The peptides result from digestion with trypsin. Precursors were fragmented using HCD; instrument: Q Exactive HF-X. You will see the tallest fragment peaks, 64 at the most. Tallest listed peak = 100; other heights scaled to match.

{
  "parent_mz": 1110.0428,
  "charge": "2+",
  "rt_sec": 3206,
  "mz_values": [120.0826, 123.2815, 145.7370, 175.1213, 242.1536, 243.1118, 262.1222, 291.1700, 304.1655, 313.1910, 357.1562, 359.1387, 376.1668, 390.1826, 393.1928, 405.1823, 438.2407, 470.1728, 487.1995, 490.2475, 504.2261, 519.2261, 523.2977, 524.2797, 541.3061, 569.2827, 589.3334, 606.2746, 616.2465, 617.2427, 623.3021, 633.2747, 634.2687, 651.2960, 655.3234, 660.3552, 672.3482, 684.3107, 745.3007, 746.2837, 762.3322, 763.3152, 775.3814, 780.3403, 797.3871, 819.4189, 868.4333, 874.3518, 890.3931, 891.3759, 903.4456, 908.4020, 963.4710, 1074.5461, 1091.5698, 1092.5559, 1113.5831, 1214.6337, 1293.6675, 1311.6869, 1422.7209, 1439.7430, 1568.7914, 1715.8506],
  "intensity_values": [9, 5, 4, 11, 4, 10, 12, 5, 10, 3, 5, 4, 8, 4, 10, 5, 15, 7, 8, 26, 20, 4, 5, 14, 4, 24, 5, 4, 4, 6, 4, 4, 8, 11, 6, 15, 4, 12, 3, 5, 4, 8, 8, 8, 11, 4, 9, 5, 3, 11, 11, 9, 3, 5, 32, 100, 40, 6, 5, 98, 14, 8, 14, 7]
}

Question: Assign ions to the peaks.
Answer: 120.0826 -> Imm-F; 175.1213 -> y1; 242.1536 -> int. IQ; 243.1118 -> int. NQ; 262.1222 -> b2; 304.1655 -> y2; 357.1562 -> int. NNQ; 359.1387 -> b3-NH3; 376.1668 -> b3; 390.1826 -> int. NQF; 405.1823 -> int. QFE; 487.1995 -> b4-NH3; 490.2475 -> y3; 504.2261 -> b4; 519.2261 -> int. NQFE; 623.3021 -> a5; 634.2687 -> b5-NH3; 651.2960 -> b5; 660.3552 -> y5; 762.3322 -> b6-H2O; 763.3152 -> b6-NH3; 775.3814 -> y6; 780.3403 -> b6; 890.3931 -> b7-H2O; 891.3759 -> b7-NH3; 903.4456 -> y7; 908.4020 -> b7; 1113.5831 -> y9; 1214.6337 -> y10; 1293.6675 -> y11-H2O; 1311.6869 -> y11; 1422.7209 -> y12-NH3; 1439.7430 -> y12; 1568.7914 -> y13; 1715.8506 -> y14

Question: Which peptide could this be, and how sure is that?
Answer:
* FNNQFEQPTPIQDAVWER (confidence 99%)